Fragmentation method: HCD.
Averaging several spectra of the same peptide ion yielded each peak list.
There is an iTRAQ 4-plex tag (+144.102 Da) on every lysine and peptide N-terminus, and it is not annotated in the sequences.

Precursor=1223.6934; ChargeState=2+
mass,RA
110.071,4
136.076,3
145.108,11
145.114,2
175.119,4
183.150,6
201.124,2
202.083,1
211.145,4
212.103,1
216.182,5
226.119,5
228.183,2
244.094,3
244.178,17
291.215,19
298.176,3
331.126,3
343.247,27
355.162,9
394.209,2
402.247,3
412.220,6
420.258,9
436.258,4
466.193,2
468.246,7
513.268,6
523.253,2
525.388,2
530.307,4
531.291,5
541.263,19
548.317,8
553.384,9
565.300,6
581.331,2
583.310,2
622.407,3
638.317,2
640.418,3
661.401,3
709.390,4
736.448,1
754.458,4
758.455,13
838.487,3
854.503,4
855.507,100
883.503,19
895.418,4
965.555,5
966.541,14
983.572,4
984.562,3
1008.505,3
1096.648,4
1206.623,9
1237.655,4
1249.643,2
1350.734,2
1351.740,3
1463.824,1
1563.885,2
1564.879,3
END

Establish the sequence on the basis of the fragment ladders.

With a charge of 2+, the precursor at m/z 1223.6934 amounts to 2445.372 Da as a neutral molecule.

y ladder, starting at 19.018 for water plus a proton, read from the C-terminus:
y1 291.215: +272.197 = K(+144.10)
y2 420.258: +129.043 = E
y3 548.317: +128.059 = Q
y4 661.401: +113.084 = L/I
y5 758.455: +97.054 = P
y6 855.507: +97.052 = P
y7 983.572: +128.065 = Q
y8 1096.648: +113.076 = L/I
y? 1563.885: +467.237 = residues left unassigned
Step from the final y ion to the whole peptide (MH+): 882.49 = residues left unassigned

For the b series, read from the N-terminus and start from a proton (1.007):
b1 244.178: +243.171 = V with the terminal +144.10
b2 343.247: +99.069 = V
b4 553.384: +210.137 = a mass that would fit L/I + P
b5 640.418: +87.034 = S
b6 754.458: +114.040 = N
b7 883.503: +129.045 = E
b? 1237.655: +354.152 = residues left unassigned
b? 1350.734: +113.079 = L/I
b? 1463.824: +113.090 = L/I

Result: VV[gap 210.137]SNE[gap 354.152]LLQPPLQEK, incomplete where a mass is shown. Read L as L or I.

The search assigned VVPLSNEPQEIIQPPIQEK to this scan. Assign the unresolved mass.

- PL: calculated 210.137, observed 210.137
- PQE: calculated 354.154, observed 354.152
Calculated mass 2445.372 Da; observed 2445.372 Da.

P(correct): 99%
Fragment annotation: whole tag = 145.11 | int(PL-CO) = 183.15 | int(LS) = 201.12 | int(SN) = 202.08 | int(PL) = 211.15 | a1+ = 216.18 | int(PQ) = 226.12 | int(NE) = 244.09 | b1+ = 244.18 | y1+ = 291.22 | int(PLS) = 298.18 | int(SNE) = 331.13 | b2+ = 343.25 | int(EPQ) = 355.16 | y2-H2O+ = 402.25 | int(PLSN) = 412.22 | y2+ = 420.26 | int(IQPP) = 436.26 | int(PQEI) = 468.25 | a4+ = 525.39 | y3-H2O+ = 530.31 | y3-NH3+ = 531.29 | int(PLSNE) = 541.26 | y3+ = 548.32 | b4+ = 553.38 | int(PPIQE) = 565.30 | int(PQEII) = 581.33 | b5-H2O+ = 622.41 | int(PLSNEP) = 638.32 | b5+ = 640.42 | y4+ = 661.40 | int(PQEIIQ) = 709.39 | b6-H2O+ = 736.45 | b6+ = 754.46 | y5+ = 758.46 | y6-NH3+ = 838.49 | y6+ = 855.51 | b7+ = 883.50 | y7-H2O+ = 965.56 | y7-NH3+ = 966.54 | y7+ = 983.57 | y7+ 13C = 984.56 | y8+ = 1096.65 | b10+ = 1237.66 | b11+ = 1350.73 | b11+ 13C = 1351.74 | b12+ = 1463.82 | y12+ = 1563.89 | y12+ 13C = 1564.88